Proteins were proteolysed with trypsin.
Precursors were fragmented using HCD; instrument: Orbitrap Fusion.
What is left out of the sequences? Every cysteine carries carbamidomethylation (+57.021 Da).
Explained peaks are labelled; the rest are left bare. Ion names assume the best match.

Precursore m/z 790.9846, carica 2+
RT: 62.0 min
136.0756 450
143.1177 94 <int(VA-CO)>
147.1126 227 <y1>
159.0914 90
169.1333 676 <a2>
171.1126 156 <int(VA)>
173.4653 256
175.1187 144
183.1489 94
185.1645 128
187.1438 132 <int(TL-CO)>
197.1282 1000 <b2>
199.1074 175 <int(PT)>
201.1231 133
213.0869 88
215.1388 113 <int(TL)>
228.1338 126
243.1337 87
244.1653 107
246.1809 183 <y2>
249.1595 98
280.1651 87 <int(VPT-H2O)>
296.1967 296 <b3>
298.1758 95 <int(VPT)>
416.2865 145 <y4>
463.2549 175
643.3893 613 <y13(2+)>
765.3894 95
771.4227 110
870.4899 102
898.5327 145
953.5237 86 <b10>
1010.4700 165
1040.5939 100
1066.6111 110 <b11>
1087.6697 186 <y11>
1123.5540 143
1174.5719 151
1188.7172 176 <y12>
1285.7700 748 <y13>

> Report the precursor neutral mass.
1579.955 Da. Working: subtract the proton mass 1.00728 from the m/z, then multiply by 2.

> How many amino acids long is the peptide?
16 residues.

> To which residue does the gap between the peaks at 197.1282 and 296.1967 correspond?
The residue mass of valine (V) is 99.0684, which matches the gap of 99.0685.

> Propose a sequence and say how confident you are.
1) VPVPTGSTTLLVAVVK, probability 99%

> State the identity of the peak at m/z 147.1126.
m/z 147.1126: y1, the last residue (K), charge 1+.

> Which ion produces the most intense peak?
It is b2 at m/z 197.1282: the first 2 residues (VP), charge 1+.

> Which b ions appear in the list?
b2, b3, b10 and b11.